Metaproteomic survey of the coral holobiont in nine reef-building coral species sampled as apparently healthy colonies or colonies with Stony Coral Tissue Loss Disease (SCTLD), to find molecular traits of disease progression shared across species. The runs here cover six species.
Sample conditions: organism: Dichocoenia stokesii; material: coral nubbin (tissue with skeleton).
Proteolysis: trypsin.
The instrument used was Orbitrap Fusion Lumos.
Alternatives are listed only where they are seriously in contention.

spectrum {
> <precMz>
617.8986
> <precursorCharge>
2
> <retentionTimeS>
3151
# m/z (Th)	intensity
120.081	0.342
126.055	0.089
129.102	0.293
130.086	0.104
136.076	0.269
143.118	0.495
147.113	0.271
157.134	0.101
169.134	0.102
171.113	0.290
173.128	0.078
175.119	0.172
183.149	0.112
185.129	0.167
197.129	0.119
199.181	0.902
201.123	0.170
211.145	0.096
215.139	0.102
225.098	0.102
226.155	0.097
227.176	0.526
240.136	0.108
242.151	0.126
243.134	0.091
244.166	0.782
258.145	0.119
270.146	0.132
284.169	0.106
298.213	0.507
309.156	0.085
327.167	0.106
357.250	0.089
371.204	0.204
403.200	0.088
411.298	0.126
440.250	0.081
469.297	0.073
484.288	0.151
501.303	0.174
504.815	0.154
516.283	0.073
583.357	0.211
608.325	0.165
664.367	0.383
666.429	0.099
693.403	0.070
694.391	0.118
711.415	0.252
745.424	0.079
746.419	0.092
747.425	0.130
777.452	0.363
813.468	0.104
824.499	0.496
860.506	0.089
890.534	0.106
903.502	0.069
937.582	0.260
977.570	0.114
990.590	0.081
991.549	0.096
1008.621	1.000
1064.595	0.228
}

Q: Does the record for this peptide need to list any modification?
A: None.

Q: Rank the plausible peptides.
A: LIALLQVLSHK (99%)

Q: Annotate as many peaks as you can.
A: 1008.621 y9+; 199.181 a2+; 227.176 b2+; 298.213 b3+; 824.499 y7+; 129.102 y1-H2O+; 147.113 y1+; 937.582 y8+; 711.415 y6+; 583.357 y5+; 371.204 y3+; 201.123 internal LS; 185.129 internal IA; 504.815 y9++; 484.288 y4+; 242.151 internal LQ; 411.298 b4+; 694.391 y6-NH3+; 284.169 y2+; 130.086 y1-NH3+; 225.098 internal SH; 157.134 internal IA-CO; 173.128 internal LS-CO; 469.297 y8++; 693.403 y6-H2O+
Further peaks fit a co-eluting peptide: GLSSLLYGSIPK [z=2] - 171.113 b2+; 244.166 y2+; 258.145 b3+; 357.250 y3+; 501.303 y5+; 664.367 y6+; 777.452 y7+; 890.534 y8+; 977.570 y9+; 991.549 b10+; 1064.595 y10+